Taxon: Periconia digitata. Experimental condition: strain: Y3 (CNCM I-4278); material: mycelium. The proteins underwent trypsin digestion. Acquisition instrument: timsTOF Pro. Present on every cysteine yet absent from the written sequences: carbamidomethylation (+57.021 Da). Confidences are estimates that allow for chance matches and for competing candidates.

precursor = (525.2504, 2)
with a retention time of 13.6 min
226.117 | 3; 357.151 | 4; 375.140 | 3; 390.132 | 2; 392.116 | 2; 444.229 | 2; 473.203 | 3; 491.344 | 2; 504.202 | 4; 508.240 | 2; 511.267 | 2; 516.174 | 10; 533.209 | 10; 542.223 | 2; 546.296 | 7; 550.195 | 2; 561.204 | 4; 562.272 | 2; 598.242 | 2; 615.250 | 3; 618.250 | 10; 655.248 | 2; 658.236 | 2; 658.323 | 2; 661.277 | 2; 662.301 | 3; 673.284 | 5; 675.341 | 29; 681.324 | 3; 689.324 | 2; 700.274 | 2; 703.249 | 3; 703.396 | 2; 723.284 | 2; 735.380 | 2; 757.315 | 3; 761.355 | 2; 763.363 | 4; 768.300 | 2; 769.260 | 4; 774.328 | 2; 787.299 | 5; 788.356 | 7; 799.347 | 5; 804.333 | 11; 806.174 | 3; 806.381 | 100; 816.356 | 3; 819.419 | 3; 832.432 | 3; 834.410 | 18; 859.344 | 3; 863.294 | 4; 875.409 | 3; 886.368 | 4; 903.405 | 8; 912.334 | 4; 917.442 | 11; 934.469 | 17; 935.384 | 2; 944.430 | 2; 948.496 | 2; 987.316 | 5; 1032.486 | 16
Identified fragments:
226.117 → b2-H2O
357.151 → b3-H2O
504.202 → b4
546.296 → y4
618.250 → b5
658.323 → y5-NH3
675.341 → y5
787.299 → b6-NH3
788.356 → y6-H2O
804.333 → b6
806.381 → y6
886.368 → b7-NH3
903.405 → b7
917.442 → y7-NH3
934.469 → y7
Assignment: DKMENWVK (0.99)
Modified residues: none; Error: -14.2 ppm; Share of listed intensity explained: 56%; Backbone bonds with an ion: 7 of 7; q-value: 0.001; Protein match: MICOS complex subunit (PDIGIT_LOCUS11979, A0A9W4ULH5); Position in protein: 238-245; Precursor neutral mass: 1048.486 Da